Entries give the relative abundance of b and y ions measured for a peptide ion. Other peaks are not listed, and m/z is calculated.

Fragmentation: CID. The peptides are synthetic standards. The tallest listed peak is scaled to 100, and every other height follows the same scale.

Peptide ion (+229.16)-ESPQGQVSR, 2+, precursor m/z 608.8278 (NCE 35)
175.12	12	y1
245.14	11	y4^2
262.15	6	y2
273.65	4	y5^2
337.68	1	y6^2
359.21	65	b1
361.22	8	y3
386.21	6	y7^2
429.73	5	y8^2
446.24	66	b2
489.28	15	y4
543.30	20	b3
546.30	28	y5
671.36	42	b4
674.36	5	y6
728.38	18	b5
771.41	79	y7
856.44	58	b6
858.44	100	y8
955.50	36	b7
1042.54	41	b8

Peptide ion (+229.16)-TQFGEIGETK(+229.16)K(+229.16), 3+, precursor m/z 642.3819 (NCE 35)
331.22	12	b1
367.27	12	y2^2
376.28	29	y1
417.79	67	y3^2
459.28	25	b2
482.32	12	y4^2
510.83	54	y5^2
567.37	100	y6^2
606.34	21	b3
631.89	8	y7^2
660.40	46	y8^2
663.37	8	b4
733.53	50	y2
775.43	29	b10^2
792.41	62	b5
797.96	46	y10^2
834.58	12	y3
905.49	17	b6
962.51	8	b7
963.62	8	y4
1020.65	17	y5
1091.56	17	b8

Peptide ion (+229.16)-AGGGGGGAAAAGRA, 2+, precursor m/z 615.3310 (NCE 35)
301.21	16	b1
303.18	2	y3
322.68	2	y8^2
358.23	11	b2
374.21	9	y4
408.21	3	y11^2
415.25	2	b3
436.72	12	y12^2
445.25	1	y5
465.23	6	y13^2
472.27	15	b4
516.29	25	y6
529.29	31	b5
570.81	100	b13^2
586.31	33	b6
587.33	14	y7
643.34	17	b7
644.35	8	y8
701.37	14	y9
714.37	28	b8
758.39	10	y10
785.41	29	b9
815.41	9	y11
856.45	35	b10
872.43	15	y12
927.48	23	b11
929.45	43	y13
984.51	10	b12
1140.61	2	b13

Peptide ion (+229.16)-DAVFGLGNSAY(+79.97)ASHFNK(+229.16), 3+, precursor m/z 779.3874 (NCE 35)
345.20	11	b1
376.28	20	y1
387.73	20	y4^2
416.23	13	b2
431.24	9	y5^2
466.76	9	y6^2
490.32	47	y2
515.30	23	b3
588.28	17	y7^2
623.79	8	y8^2
637.39	76	y3
662.37	26	b4
667.31	18	y9^2
719.39	23	b5
724.33	8	y10^2
752.84	100	y11^2
774.45	5	y4
809.38	6	y12^2
832.48	35	b6
837.90	13	y13^2
850.39	21	b14^2
861.48	28	y5
889.50	16	b7
911.43	12	y14^2
923.92	22	b15^2
932.52	24	y6
960.96	8	y15^2
980.94	6	b16^2
996.48	15	y16^2
1003.54	16	b8
1090.57	26	b9
1161.61	7	b10
1175.54	9	y7
1246.58	3	y8
1333.61	2	y9
1404.64	6	b11
1447.66	1	y10
1475.68	6	b12
1562.71	3	b13

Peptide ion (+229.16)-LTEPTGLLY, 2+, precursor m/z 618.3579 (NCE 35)
295.17	32	y2
573.34	19	b3
663.37	6	y6
828.47	10	b6
941.55	100	b7
1054.63	6	b8

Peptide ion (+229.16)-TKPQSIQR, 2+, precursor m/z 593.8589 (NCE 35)
175.12	11	y1
252.15	2	y4^2
303.18	5	y2
331.22	4	b1
342.72	2	b4^2
364.71	2	y6^2
386.23	42	b5^2
416.26	9	y3
428.75	4	y7^2
442.77	18	b6^2
459.31	84	b2
503.29	11	y4
506.80	12	b7^2
556.37	16	b3
631.35	4	y5
684.42	16	b4
728.40	100	y6
771.46	9	b5
856.50	5	y7
884.54	16	b6
1012.60	33	b7

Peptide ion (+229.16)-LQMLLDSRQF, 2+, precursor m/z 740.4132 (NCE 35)
343.25	7	b1
471.31	8	b2
537.28	82	y4
593.84	18	b8^2
602.35	10	b3
652.30	6	y5
657.87	21	b9^2
715.44	11	b4
765.39	2	y6
828.52	11	b5
878.47	4	y7
943.55	100	b6
1009.51	5	y8
1030.58	6	b7
1137.57	9	y9

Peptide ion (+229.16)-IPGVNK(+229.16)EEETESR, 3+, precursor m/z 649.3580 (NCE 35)
262.15	11	y2
343.25	16	b1
492.24	5	y4
534.35	2	b6^2
596.40	1	b4
598.87	7	b7^2
618.82	2	y8^2
621.28	3	y5
663.40	5	b8^2
675.84	2	y9^2
725.37	2	y10^2
727.92	11	b9^2
750.33	3	y6
753.88	1	y11^2
778.44	5	b10^2
802.41	100	y12^2
842.96	38	b11^2
879.37	1	y7
886.48	4	b12^2
1449.74	1	y10

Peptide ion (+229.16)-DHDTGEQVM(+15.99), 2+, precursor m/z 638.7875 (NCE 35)
265.12	9	y2
345.20	1	b1
378.18	1	b5^2
393.18	3	y3
442.70	5	b6^2
482.26	4	b2
506.73	100	b7^2
522.22	1	y4
556.26	80	b8^2
579.24	4	y5
597.28	24	b3
680.29	6	y6
698.33	5	b4
755.35	3	b5
795.32	1	y7
884.39	18	b6
932.38	1	y8
1012.45	24	b7
1111.52	15	b8

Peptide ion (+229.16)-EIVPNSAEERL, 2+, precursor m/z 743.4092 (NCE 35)
288.20	15	y2
417.25	45	y3
458.23	2	y8^2
472.30	92	b2
546.29	4	y4
571.37	83	b3
617.33	4	y5
668.42	11	b4
677.86	72	b10^2
704.36	6	y6
782.46	13	b5
818.40	4	y7
869.49	11	b6
915.45	100	y8
940.53	15	b7
1014.52	49	y9
1069.57	64	b8
1198.62	23	b9

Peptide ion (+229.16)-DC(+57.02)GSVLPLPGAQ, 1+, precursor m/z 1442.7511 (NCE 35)
505.23	3	b2
562.25	3	b3
582.32	3	y6
649.28	21	b4
695.41	3	y7
748.35	46	b5
861.43	100	b6
958.49	16	b7
1071.57	86	b8
1168.62	1	b9
1225.64	6	b10
1296.68	23	b11